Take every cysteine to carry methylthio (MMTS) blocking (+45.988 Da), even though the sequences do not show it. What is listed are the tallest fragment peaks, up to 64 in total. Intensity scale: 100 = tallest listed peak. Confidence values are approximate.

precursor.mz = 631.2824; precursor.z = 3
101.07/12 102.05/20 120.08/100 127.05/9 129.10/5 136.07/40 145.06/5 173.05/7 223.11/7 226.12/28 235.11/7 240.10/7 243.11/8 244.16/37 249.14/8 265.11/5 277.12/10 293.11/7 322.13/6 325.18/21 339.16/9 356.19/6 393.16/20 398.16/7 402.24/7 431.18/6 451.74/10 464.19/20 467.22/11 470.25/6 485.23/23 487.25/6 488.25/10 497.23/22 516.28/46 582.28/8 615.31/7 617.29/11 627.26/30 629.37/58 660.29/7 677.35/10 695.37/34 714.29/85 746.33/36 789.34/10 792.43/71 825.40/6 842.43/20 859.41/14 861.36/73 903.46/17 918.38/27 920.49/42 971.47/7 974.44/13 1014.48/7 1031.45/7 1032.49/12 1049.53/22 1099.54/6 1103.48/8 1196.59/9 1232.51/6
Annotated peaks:
ion	m/z
imm. Q	101.07
imm. E	102.05
imm. F	120.08
y1-H2O	129.10
imm. Y	136.07
a2	145.06
b2	173.05
int PQ	226.12
y2	244.16
int YE-CO	265.11
int YE	293.11
int SYA	322.13
int PQV	325.18
y3	393.16
b4	398.16
y7^2	431.18
y4	464.19
int PQVY	488.25
b5	497.23
int PQVYE	617.29
y5	627.26
b6	660.29
y6	714.29
int PQVYEE	746.33
b7	789.34
y7	861.36
b8	918.38
y8	974.44
b9	1031.45
y9	1103.48
y10	1232.51
Rank 1: GDPQVYEELFSYACPK
Confidence: 0.90
Modified residues: only the fixed ones
Elemental formula: C85H122N18O27S2
Calculated mass: 1890.8168 Da
Precursor error: +4.5 ppm
Intensity explained: 57%
Species: Mus musculus
Precursor neutral mass: 1890.825 Da
Order taken from the database: G1-D2, P3-Q4, P15-K16

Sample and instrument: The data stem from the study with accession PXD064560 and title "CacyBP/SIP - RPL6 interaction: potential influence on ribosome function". The analysed material came from Mus musculus. Experimental condition: strain: NB2a neuroblastoma cell line; material: cell lysate. Enzymatic digestion was performed using trypsin.